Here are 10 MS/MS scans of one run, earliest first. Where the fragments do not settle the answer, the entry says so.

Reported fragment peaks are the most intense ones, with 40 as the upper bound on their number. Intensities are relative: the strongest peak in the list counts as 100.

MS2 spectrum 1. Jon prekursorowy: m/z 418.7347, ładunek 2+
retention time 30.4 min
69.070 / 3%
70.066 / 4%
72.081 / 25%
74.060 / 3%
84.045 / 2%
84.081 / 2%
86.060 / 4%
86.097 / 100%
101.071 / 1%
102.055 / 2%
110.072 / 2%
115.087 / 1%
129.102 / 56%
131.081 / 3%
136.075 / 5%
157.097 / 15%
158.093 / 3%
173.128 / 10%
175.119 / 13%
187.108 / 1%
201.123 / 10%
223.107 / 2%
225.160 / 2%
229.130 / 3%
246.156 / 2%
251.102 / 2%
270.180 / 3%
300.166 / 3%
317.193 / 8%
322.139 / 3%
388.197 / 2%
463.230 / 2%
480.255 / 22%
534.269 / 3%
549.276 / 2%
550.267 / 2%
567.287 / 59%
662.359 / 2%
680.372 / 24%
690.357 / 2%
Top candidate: GVISYAAR
Assignment confidence: secure, 99%
Calculated monoisotopic mass: 835.4552 Da; Intensity explained: 90%; Bonds covered: 6 of 7; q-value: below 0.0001; Protein: Pyruvate kinase (RAM_12555, A0A9R0NUS5); Residues whose order the peaks leave open: G1-V2
Matched peaks: 72.081 -> V immonium, 86.097 -> L/I immonium, 129.102 -> a2, 136.075 -> Y immonium, 157.097 -> b2, 158.093 -> y1-NH3, 173.128 -> int(IS-CO), 175.119 -> y1, 201.123 -> int(IS), 223.107 -> int(SY-CO), 229.130 -> y2-NH3, 246.156 -> y2, 251.102 -> int(SY), 270.180 -> b3, 300.166 -> y3-NH3, 317.193 -> y3, 322.139 -> int(SYA), 463.230 -> y4-NH3, 480.255 -> y4, 549.276 -> y5-H2O, 567.287 -> y5, 680.372 -> y6

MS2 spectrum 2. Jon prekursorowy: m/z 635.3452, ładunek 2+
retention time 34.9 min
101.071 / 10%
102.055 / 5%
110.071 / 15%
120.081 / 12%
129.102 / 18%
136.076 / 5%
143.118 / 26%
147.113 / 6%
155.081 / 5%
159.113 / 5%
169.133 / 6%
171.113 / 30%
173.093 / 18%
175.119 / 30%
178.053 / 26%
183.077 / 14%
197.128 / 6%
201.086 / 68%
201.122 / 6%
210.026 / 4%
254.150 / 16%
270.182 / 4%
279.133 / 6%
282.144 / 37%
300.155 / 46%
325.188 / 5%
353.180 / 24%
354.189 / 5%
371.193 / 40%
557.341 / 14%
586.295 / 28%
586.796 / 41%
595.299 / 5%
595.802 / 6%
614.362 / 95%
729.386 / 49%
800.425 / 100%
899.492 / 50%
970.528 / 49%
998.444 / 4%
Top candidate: EAVAVADGPTALR
Assignment confidence: secure, 99%
Calculated monoisotopic mass: 1268.6725 Da; Intensity explained: 75%; Bonds covered: 8 of 12; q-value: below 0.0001; Protein: 1-deoxy-D-xylulose-5-phosphate synthase (dxs, A0A9R0NV05); Residues whose order the peaks leave open: E1-A2, P9-L12
Matched peaks: 102.055 -> a1, 143.118 -> int(AV-CO), 155.081 -> int(GP), 171.113 -> int(AV), 173.093 -> a2, 175.119 -> y1, 183.077 -> b2-H2O, 201.086 -> b2, 270.182 -> int(VAV), 282.144 -> b3-H2O, 300.155 -> b3, 353.180 -> b4-H2O, 371.193 -> b4, 557.341 -> y5, 614.362 -> y6, 729.386 -> y7, 800.425 -> y8, 899.492 -> y9, 970.528 -> y10

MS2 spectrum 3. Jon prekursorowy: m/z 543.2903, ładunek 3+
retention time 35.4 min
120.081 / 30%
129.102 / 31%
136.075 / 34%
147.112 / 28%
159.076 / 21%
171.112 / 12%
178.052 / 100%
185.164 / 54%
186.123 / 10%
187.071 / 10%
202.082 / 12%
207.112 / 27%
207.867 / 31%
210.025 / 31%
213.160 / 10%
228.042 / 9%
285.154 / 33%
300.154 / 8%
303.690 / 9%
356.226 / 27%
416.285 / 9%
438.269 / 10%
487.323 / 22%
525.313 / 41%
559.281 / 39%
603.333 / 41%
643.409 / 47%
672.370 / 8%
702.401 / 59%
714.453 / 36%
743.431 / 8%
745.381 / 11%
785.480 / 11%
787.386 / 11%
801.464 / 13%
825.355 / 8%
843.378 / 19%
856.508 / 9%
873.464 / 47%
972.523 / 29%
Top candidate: SNFGHTQAAAGVAGVIK
Assignment confidence: secure, 99%
Calculated monoisotopic mass: 1626.8478 Da; Intensity explained: 34%; Bonds covered: 8 of 16; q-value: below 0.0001; Protein: 6-deoxyerythronolide-B synthase (RAM_03175, A0A9R0NRA2); Residues whose order the peaks leave open: S1-N2, F3-Q7, G11-V12, G14-I16
Matched peaks: 120.081 -> F immonium, 129.102 -> y1-H2O, 147.112 -> y1, 202.082 -> b2, 285.154 -> int(GVAG), 416.285 -> y4, 487.323 -> y5, 603.333 -> y13-NH3 2+, 643.409 -> y7, 714.453 -> y8, 785.480 -> y9, 825.355 -> b8-H2O, 843.378 -> b8, 856.508 -> y10

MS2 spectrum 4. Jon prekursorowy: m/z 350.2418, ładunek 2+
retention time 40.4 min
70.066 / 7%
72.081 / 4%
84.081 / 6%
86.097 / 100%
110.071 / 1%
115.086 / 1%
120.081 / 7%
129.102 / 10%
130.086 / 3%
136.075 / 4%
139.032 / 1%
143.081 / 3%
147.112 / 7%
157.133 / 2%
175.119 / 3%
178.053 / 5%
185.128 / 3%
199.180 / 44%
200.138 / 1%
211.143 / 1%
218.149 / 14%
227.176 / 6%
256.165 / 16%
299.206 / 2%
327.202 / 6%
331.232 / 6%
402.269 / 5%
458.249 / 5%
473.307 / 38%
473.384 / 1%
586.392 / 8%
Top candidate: ILAALAK
Assignment confidence: uncertain, 60%
Also possible: LIAALAK, outside chance, 35%
Matched peaks under the best match: 84.081 -> K-NH3 immonium, 86.097 -> L/I immonium, 115.086 -> int(AA-CO), 129.102 -> y1-H2O, 130.086 -> y1-NH3, 143.081 -> int(AA), 147.112 -> y1, 157.133 -> int(LA-CO), 185.128 -> int(LA), 199.180 -> a2, 200.138 -> y2-H2O, 218.149 -> y2, 227.176 -> b2, 256.165 -> int(LAA), 327.202 -> int(AALA), 331.232 -> y3, 402.269 -> y4, 473.307 -> y5, 586.392 -> y6

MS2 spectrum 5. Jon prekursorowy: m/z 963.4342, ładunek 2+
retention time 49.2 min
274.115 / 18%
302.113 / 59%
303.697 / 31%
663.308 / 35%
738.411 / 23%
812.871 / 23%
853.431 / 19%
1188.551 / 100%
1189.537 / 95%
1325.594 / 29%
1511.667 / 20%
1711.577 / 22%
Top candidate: DWLDAHGYDDTLSYVR
Assignment confidence: probable, 90%
Calculated monoisotopic mass: 1924.8592 Da; Intensity explained: 69%; Bonds covered: 6 of 15; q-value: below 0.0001; Protein: FO synthase (fbiC, A0A9R0P3F5); Residues whose order the peaks leave open: D1-W2, D4-A5, G7-D9, T11-R16
Matched peaks: 274.115 -> a2, 302.113 -> b2, 663.308 -> y11 2+, 738.411 -> y6, 812.871 -> y14 2+, 853.431 -> y7, 1188.551 -> y10, 1325.594 -> y11, 1511.667 -> y13

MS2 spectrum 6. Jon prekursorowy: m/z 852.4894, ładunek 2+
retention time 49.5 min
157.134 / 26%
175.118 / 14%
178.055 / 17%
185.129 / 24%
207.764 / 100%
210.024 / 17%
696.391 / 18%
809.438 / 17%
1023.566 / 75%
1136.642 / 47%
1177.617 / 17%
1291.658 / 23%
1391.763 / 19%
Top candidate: AIAGPGTITLYEVGTIK
Assignment confidence: probable, 90%
Calculated monoisotopic mass: 1702.9505 Da; Intensity explained: 55%; Bonds covered: 5 of 16; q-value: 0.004; Protein: Diaminopimelate decarboxylase (lysA, A0A9R0P5C7); Residues whose order the peaks leave open: A1-I2, A3-G4, P5-T7, T9-L10, Y11-K17
Matched peaks: 157.134 -> a2, 185.129 -> b2, 696.391 -> y13 2+, 809.438 -> y7, 1023.566 -> y9, 1136.642 -> y10, 1391.763 -> y13

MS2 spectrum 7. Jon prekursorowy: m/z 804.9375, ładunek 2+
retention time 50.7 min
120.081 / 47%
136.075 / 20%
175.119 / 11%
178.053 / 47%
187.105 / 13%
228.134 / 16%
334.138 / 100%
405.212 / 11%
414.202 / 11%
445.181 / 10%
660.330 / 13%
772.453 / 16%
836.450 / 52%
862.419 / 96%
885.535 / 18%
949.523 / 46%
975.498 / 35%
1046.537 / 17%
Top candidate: AFDVQVLGTM(ox)GLLTK
Assignment confidence: uncertain, 60%
Also possible: something unlisted, uncertain, 40%
Matched peaks: 120.081 -> F immonium, 228.134 -> int(VQ), 334.138 -> b3, 660.330 -> b6, 772.453 -> y8-CH4SO, 836.450 -> y8, 885.535 -> y9-CH4SO, 949.523 -> y9

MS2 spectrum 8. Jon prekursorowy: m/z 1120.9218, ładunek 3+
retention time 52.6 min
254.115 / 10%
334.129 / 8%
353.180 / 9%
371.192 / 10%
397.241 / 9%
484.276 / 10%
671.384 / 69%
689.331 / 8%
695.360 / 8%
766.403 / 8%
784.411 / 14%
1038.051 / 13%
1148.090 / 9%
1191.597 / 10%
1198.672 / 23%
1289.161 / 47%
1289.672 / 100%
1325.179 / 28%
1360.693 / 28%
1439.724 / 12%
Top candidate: SPSVLSAAAPVSGYGPDELAGHVSVELVPASGLAR
Assignment confidence: uncertain, 60%
Also possible: something unlisted, uncertain, 40%
Matched peaks: 254.115 -> b3-H2O, 353.180 -> b4-H2O, 371.192 -> b4, 397.241 -> int(PSVL), 484.276 -> b5, 671.384 -> y7, 695.360 -> b8-H2O, 766.403 -> b9-H2O, 784.411 -> b9, 1198.672 -> y12, 1289.161 -> y26 2+, 1289.672 -> y26 2+ 13C

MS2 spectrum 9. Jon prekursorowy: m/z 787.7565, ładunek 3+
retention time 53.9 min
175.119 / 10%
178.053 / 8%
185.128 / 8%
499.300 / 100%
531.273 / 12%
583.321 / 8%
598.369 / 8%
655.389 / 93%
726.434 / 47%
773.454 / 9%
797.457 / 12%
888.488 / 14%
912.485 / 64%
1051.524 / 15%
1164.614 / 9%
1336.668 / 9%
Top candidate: KPYTALVDYLDGLDAAGVPVAGR
Assignment confidence: secure, 99%
Calculated monoisotopic mass: 2360.2376 Da; Intensity explained: 90%; Bonds covered: 11 of 22; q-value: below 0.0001; Protein: Luciferase-like domain-containing protein (RAM_46725, A0A9R0P7U0); Residues whose order the peaks leave open: K1-V7, Y9-L10, D11-G12, P19-G22
Matched peaks: 175.119 -> y1, 185.128 -> int(AL), 499.300 -> y5, 598.369 -> y6, 655.389 -> y7, 726.434 -> y8, 773.454 -> b7, 797.457 -> y9, 888.488 -> b8, 912.485 -> y10, 1164.614 -> b10, 1336.668 -> b12

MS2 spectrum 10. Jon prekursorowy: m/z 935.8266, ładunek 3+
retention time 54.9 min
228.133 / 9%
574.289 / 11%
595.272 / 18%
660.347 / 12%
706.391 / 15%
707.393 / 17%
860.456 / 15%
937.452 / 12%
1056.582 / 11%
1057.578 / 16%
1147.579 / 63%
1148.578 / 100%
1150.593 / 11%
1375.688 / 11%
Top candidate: VLAGHIDPGPVFDLNLPLDQVAEGYR
Assignment confidence: uncertain, 60%
Also possible: something unlisted, uncertain, 40%
Matched peaks: 228.133 -> int(LN), 574.289 -> y10 2+, 595.272 -> y5, 706.391 -> b7, 707.393 -> b14-H2O 2+, 860.456 -> b9, 937.452 -> y8, 1056.582 -> b11, 1147.579 -> y10

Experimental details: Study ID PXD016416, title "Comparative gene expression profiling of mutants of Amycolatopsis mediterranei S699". Sampled organism(s): Amycolatopsis mediterranei S699. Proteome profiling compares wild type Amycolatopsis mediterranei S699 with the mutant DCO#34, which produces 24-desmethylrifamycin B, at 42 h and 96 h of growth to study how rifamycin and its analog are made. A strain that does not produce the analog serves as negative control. Experimental condition: material: cells. The sample was digested using trypsin. Analysis was carried out on Q Exactive.